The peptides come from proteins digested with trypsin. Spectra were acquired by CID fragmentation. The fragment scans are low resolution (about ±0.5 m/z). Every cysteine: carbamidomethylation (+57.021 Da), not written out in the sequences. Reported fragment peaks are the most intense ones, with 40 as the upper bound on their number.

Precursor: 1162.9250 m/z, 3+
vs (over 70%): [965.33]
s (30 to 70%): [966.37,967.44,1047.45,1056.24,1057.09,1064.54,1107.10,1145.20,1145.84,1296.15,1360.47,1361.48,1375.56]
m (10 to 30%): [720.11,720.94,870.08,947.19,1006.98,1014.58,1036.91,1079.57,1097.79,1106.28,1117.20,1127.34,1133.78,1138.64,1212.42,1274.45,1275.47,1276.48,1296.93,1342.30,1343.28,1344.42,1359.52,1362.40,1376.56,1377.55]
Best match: no reliable match